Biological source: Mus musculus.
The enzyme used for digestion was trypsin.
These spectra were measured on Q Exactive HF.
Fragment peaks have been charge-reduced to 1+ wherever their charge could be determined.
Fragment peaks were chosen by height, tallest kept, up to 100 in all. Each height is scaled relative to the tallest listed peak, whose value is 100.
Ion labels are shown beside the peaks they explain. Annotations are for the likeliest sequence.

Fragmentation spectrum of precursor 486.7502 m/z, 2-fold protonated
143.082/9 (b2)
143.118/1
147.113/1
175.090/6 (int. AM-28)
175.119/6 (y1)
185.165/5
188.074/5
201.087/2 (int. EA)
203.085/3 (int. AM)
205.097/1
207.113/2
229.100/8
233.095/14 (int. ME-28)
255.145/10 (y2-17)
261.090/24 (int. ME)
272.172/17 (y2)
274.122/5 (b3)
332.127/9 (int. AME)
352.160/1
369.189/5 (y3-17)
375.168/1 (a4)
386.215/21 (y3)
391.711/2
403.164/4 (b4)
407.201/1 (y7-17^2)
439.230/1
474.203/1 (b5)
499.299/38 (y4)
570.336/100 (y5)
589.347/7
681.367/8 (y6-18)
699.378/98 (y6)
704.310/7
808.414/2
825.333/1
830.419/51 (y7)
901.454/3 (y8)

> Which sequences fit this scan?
{"AAMEAINPR": "almost certain"}

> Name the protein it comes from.
Elongator complex protein 1 (Elp1, Q7TT37), residues 826 to 834.

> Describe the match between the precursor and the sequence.
Theoretical m/z 486.7502; mass error 0.0 ppm.

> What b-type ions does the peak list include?
b2, b3, b4 and b5.